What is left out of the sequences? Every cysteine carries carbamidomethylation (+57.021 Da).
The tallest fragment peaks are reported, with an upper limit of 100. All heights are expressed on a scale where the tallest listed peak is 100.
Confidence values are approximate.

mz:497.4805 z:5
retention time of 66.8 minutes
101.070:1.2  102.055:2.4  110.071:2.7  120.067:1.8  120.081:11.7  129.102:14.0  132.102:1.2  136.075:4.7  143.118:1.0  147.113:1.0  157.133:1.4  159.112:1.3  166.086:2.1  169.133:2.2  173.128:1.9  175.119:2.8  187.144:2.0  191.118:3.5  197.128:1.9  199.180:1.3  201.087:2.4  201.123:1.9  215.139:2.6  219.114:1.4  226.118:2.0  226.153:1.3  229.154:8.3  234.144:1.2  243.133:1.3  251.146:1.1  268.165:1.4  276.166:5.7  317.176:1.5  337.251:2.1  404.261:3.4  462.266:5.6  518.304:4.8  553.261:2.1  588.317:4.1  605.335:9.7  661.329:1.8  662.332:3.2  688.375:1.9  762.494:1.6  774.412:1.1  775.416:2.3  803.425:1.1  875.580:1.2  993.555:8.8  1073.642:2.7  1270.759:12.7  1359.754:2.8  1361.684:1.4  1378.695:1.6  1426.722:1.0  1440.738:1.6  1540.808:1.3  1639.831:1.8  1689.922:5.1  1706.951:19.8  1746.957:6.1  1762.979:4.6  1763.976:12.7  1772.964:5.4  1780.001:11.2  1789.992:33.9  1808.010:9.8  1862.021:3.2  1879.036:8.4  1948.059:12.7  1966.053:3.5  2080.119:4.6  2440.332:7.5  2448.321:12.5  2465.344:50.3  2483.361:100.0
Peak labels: imm. Q = 101.070, imm. Y = 136.075, y1 = 175.119, y2 = 276.166, y3 = 404.261, y4 = 518.304, y5 = 605.335, y13-NH3²⁺ = 775.416, b13-NH3 = 1689.922, b13 = 1706.951, a14 = 1780.001, b14-H2O = 1789.992, b14 = 1808.010, b15-NH3 = 1862.021, b15 = 1879.036, b16-H2O = 1948.059, b16 = 1966.053, b17 = 2080.119, precursor = 2483.361
Candidate: VQRLTYRRRLSYNTASNKTR
Probability correct: 90%
Mods: none | Matched intensity: 51% | Bonds covered: 7 of 19 | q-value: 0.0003 | Source protein: Large ribosomal subunit protein eL34 (Rpl34, Q9D1R9) | Organism: Mus musculus | Observed mass: 2482.366 Da | Residues whose order the peaks leave open: V1-N13

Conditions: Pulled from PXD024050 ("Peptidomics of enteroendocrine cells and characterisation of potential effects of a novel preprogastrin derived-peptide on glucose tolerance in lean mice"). Material from Mus musculus was analysed. Peptidomics of mouse enteroendocrine cells (FACS-purified NeuroD1/YFP-positive cells), gastrointestinal tissue and primary intestinal culture supernatants to identify novel gut-derived peptides. Designs include regional comparison along the gut, basal versus forskolin/IBMX/glucose-stimulated secretion, and lean versus high fat diet-fed mice. Selected candidate peptides were then tested in vivo for effects on glucose tolerance. No enzymatic digestion preceded the measurement of these peptides. What were the spectra measured on? Q Exactive.